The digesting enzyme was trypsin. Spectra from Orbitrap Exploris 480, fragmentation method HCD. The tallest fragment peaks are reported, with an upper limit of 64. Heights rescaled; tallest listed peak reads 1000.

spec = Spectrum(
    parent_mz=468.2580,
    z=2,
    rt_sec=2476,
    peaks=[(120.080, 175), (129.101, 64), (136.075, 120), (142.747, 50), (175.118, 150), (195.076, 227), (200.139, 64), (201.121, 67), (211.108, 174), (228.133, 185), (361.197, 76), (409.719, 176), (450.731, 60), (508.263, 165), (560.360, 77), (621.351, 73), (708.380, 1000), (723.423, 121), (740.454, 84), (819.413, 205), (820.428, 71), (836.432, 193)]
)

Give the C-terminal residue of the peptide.
Arginine (R)

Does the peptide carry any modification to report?
The answer is no.

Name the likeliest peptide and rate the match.
VQSIFWR, almost certain

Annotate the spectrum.
  120.080 immonium F
  175.118 y(1)
  200.139 a(2)
  201.121 internal SI
  211.108 b(2)-NH3
  228.133 b(2)
  361.197 y(2)
  409.719 y(6)-H2O++
  508.263 y(3)
  621.351 y(4)
  708.380 y(5)
  819.413 y(6)-NH3
  836.432 y(6)

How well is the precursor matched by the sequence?
The expected m/z is 468.2585, making the error -1.1 ppm.

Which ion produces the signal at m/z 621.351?
Peak m/z 621.351 -> y(4): the last 4 residues (IFWR), charge 1+.

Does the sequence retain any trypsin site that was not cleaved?
It has none.

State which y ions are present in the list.
y1, y2, y3, y4, y5 and y6.